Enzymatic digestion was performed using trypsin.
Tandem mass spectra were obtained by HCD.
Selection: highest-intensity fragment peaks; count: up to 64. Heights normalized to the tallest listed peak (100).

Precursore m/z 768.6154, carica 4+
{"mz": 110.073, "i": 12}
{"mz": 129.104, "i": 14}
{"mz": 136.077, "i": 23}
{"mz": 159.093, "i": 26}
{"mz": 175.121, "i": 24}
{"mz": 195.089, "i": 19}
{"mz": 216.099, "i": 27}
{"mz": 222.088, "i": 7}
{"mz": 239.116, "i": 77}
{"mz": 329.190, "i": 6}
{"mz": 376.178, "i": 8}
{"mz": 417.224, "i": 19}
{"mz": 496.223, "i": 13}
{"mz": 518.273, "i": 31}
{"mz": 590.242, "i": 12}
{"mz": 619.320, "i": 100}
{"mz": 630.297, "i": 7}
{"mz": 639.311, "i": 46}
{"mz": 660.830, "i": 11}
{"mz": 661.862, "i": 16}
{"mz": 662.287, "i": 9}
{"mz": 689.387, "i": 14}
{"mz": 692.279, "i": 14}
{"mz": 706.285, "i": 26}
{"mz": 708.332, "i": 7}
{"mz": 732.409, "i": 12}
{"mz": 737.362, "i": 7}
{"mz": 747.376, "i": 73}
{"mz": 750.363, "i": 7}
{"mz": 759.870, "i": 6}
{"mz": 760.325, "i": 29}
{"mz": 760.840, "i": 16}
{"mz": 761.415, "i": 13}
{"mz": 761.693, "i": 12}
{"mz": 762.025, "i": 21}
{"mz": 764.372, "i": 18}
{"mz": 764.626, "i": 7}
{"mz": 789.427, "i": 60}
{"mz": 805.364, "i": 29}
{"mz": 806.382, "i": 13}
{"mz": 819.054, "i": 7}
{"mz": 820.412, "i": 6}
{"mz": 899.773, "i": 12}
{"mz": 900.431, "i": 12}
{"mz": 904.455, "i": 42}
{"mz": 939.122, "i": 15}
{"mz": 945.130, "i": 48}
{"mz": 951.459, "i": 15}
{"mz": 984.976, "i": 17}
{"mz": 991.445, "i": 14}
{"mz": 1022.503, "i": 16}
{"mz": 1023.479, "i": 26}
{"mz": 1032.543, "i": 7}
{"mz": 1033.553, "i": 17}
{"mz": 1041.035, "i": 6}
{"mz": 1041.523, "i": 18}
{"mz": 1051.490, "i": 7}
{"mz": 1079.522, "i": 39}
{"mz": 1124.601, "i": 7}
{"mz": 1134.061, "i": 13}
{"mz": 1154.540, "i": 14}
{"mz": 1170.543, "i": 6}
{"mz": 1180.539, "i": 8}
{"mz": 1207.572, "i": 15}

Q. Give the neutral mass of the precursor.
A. 3070.432 Da, the result of (m/z minus 1.00728) times 4.

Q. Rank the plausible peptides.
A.
* THHSNDIWIMGRKEPDSYDGITTNQR, probability 0.99

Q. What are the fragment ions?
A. 110.073 is H immonium, 136.077 is Y immonium, 159.093 is W immonium, 175.121 is y1, 216.099 is internal-TN, 239.116 is b2, 376.178 is b3, 417.224 is y3, 496.223 is b8^2, 518.273 is y4, 619.320 is y5, 692.279 is b6, 732.409 is y6, 761.693 is b19^3, 762.025 is b19^3 13C, 764.372 is precursor-17^4, 764.626 is precursor-17^4 13C, 789.427 is y7, 805.364 is b7, 904.455 is y8, 945.130 is y24^3, 991.445 is b8, 1041.035 is y18^2, 1134.061 is y19^2, 1154.540 is y10, 1170.543 is b20^2